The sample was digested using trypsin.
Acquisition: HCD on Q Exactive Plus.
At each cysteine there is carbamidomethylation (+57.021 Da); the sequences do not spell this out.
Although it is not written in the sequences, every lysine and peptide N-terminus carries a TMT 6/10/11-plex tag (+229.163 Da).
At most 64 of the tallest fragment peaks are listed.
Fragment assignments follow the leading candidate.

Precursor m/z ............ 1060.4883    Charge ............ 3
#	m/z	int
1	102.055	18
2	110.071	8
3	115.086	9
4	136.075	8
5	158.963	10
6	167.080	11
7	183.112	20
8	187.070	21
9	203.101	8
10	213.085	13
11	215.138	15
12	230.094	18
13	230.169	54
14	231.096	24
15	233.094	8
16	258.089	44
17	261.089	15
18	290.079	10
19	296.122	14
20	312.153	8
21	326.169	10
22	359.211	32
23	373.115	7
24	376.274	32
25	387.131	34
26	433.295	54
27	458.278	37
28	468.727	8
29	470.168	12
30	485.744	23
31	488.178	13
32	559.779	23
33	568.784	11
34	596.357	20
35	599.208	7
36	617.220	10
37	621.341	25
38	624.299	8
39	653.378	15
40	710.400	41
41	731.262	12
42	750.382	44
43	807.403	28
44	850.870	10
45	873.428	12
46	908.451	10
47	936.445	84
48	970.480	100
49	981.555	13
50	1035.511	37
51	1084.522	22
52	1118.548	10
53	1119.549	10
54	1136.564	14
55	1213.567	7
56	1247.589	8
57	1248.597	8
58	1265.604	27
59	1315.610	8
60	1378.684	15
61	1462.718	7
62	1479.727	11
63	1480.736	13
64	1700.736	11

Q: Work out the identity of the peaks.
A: Imm-E 102.055; Imm-Y 136.075; internal EG 187.070; internal TE-CO 203.101; internal TE-H2O 213.085; internal LT 215.138; internal PC-CO 230.094; whole tag 230.169; internal TE 231.096; internal PM(+31.99)-CO 233.094; internal PC 258.089; internal PM(+31.99) 261.089; internal CE 290.079; b1 359.211; y1 376.274; internal PCE 387.131; y2 433.295; b2 458.278; y7(2+) 485.744; internal TPCE 488.178; y3 596.357; internal PCETE 617.220; b3 621.341; y4 653.378; y5 710.400; internal PCETEN 731.262; b4 750.382; b5 807.403; y13(2+) 850.870; y6 873.428; a6 908.451; b6 936.445; y7 970.480; b7 1035.511; y8 1084.522; b8-H2O 1118.548; b8-H2O isotope 1119.549; b8 1136.564; y9 1213.567; b9-H2O 1247.589; b9-H2O isotope 1248.597; b9 1265.604; b10 1378.684; b11 1479.727; b11 isotope 1480.736; y13 1700.736

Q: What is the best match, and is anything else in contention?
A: EVYEGEVTELTPCETENPM(+31.99)GGYGK (90%)

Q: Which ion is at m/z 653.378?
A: For m/z 653.378, the assignment is y4: the last 4 residues (GYGK), charge 1+.

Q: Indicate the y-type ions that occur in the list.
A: y1, y2, y3, y4, y5, y6, y7, y8, y9 and y13.